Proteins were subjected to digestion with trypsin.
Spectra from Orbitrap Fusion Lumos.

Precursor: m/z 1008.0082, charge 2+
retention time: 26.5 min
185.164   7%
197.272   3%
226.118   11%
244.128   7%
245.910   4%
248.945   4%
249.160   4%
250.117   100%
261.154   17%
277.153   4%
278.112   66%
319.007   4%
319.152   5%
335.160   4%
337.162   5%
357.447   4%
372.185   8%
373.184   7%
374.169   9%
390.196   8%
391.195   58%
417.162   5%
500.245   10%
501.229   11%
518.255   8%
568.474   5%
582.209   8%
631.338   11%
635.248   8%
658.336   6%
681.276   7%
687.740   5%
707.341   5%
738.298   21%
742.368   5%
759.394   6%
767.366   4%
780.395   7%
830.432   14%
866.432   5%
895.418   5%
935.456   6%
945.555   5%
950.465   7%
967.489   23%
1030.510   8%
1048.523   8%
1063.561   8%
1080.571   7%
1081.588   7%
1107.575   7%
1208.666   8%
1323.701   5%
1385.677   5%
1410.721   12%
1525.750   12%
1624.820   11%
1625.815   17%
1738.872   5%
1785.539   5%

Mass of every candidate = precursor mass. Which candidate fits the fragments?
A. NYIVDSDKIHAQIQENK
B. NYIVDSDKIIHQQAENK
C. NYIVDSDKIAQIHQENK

Best fit: A
b and y ions matched to peaks: 17 for A, 14 for B and 15 for C.

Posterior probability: 99%
Peak labels:
y2-NH3	244.128
int YI-CO	249.160
a2	250.117
y2	261.154
int YI	277.153
b2	278.112
int HAQ	337.162
y3-H2O	372.185
b3-H2O	373.184
b3-NH3	374.169
y3	390.196
b3	391.195
int VDSD	417.162
y4-H2O	500.245
y4-NH3	501.229
y4	518.255
y5	631.338
y6-NH3	742.368
y6	759.394
y7	830.432
y8-NH3	950.465
y8	967.489
b9-H2O	1030.510
b9	1048.523
y9	1080.571
y10	1208.666
y11	1323.701
y12	1410.721
y13	1525.750
y14	1624.820
b14	1625.815